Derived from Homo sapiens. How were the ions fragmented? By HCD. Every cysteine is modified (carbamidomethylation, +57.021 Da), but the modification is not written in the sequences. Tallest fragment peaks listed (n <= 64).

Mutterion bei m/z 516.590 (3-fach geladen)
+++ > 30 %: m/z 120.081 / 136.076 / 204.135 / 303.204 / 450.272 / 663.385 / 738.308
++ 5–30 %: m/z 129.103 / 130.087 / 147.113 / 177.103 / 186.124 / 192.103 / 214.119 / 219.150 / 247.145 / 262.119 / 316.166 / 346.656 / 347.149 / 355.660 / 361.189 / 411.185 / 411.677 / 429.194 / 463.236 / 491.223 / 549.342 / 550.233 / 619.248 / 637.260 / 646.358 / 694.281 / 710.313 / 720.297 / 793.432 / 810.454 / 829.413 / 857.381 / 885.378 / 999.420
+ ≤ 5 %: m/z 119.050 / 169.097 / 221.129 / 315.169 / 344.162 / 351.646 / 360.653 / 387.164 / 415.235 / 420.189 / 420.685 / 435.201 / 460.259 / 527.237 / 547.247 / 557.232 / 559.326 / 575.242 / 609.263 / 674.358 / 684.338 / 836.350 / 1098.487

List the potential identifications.
#1 YDRDSTFNVFVGK (confidence 0.99)

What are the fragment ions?
147.113 y1, 204.135 y2, 303.204 y3, 450.272 y4, 549.342 y5, 663.385 y6, 810.454 y7, 435.201 b3, 550.233 b4, 637.260 b5, 738.308 b6, 885.378 b7, 999.420 b8, 1098.487 b9, 129.103 y1-H2O, 130.087 y1-NH3, 186.124 y2-H2O, 646.358 y6-NH3, 793.432 y7-NH3, 684.338 y12-NH3++, 619.248 b5-H2O, 720.297 b6-H2O, 360.653 b6-H2O++, 609.263 a5, 710.313 a6, 857.381 a7, 214.119 internal NV, 219.150 internal VF-CO, 247.145 internal VF, 262.119 internal FN, 361.189 internal FNV, 387.164 internal DRD, 460.259 internal NVFV, 120.081 F immonium, 136.076 Y immonium